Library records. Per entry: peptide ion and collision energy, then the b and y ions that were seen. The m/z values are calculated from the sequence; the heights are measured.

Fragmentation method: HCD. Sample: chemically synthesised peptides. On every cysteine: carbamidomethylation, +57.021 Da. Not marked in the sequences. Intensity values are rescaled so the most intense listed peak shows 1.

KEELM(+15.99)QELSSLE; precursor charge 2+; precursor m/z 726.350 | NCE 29
m/z:148.06; intensity:0.770; annotation:y1 / m/z:258.14; intensity:0.060; annotation:b2 / m/z:261.14; intensity:1.000; annotation:y2 / m/z:348.18; intensity:0.180; annotation:y3 / m/z:387.19; intensity:0.080; annotation:b3 / m/z:388.19; intensity:0.070; annotation:b6^2
m/z:435.21; intensity:0.190; annotation:y4 / m/z:452.71; intensity:0.660; annotation:b7^2 / m/z:500.27; intensity:0.180; annotation:b4 / m/z:509.25; intensity:0.530; annotation:b8^2 / m/z:548.29; intensity:0.080; annotation:y5 / m/z:552.77; intensity:0.190; annotation:b9^2
m/z:596.28; intensity:0.080; annotation:b10^2 / m/z:647.31; intensity:0.210; annotation:b5 / m/z:652.82; intensity:0.020; annotation:b11^2 / m/z:775.37; intensity:0.130; annotation:b6 / m/z:805.39; intensity:0.040; annotation:y7 / m/z:904.41; intensity:0.620; annotation:b7
m/z:1017.49; intensity:0.500; annotation:b8 / m/z:1104.52; intensity:0.310; annotation:b9 / m/z:1191.56; intensity:0.560; annotation:b10 / m/z:1304.64; intensity:0.090; annotation:b11

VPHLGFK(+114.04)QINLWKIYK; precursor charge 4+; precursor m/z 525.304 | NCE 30
m/z:147.11; intensity:0.270; annotation:y1 / m/z:197.13; intensity:0.160; annotation:b2 / m/z:310.18; intensity:0.240; annotation:y2 / m/z:369.22; intensity:0.080; annotation:y5^2 / m/z:423.26; intensity:0.100; annotation:y3 / m/z:425.76; intensity:0.070; annotation:y6^2
m/z:482.78; intensity:0.140; annotation:y7^2 / m/z:483.29; intensity:0.160; annotation:y10^3 / m/z:532.31; intensity:0.090; annotation:y11^3 / m/z:539.33; intensity:0.260; annotation:y8^2 / m/z:551.36; intensity:0.180; annotation:y4 / m/z:597.01; intensity:0.130; annotation:b14^3
m/z:603.36; intensity:0.280; annotation:y9^2 / m/z:634.70; intensity:0.350; annotation:y14^3 / m/z:651.36; intensity:0.120; annotation:b6 / m/z:667.05; intensity:1.000; annotation:y15^3 / m/z:681.39; intensity:0.290; annotation:b11^2 / m/z:724.42; intensity:0.150; annotation:y10^2
m/z:737.43; intensity:0.300; annotation:y5 / m/z:826.47; intensity:0.260; annotation:y12^2 / m/z:850.52; intensity:0.090; annotation:y6 / m/z:883.01; intensity:0.190; annotation:y13^2 / m/z:964.56; intensity:0.260; annotation:y7

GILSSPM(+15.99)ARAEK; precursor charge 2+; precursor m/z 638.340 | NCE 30
m/z:147.11; intensity:0.310; annotation:y1 / m/z:171.11; intensity:0.540; annotation:b2 / m/z:276.16; intensity:0.060; annotation:y2 / m/z:284.20; intensity:0.380; annotation:b3 / m/z:347.19; intensity:0.020; annotation:y3 / m/z:371.23; intensity:0.170; annotation:b4
m/z:409.71; intensity:0.370; annotation:y7^2 / m/z:453.23; intensity:0.230; annotation:y8^2 / m/z:458.26; intensity:0.040; annotation:b5 / m/z:465.25; intensity:0.030; annotation:b9^2 / m/z:496.75; intensity:0.360; annotation:y9^2 / m/z:503.29; intensity:0.040; annotation:y4
m/z:553.29; intensity:0.690; annotation:y10^2 / m/z:574.33; intensity:0.030; annotation:y5 / m/z:609.83; intensity:0.020; annotation:y11^2 / m/z:721.37; intensity:0.030; annotation:y6 / m/z:818.42; intensity:1.000; annotation:y7 / m/z:905.45; intensity:0.490; annotation:y8
m/z:929.49; intensity:0.200; annotation:b9 / m/z:992.48; intensity:0.900; annotation:y9 / m/z:1105.57; intensity:0.290; annotation:y10 / m/z:1129.57; intensity:0.110; annotation:b11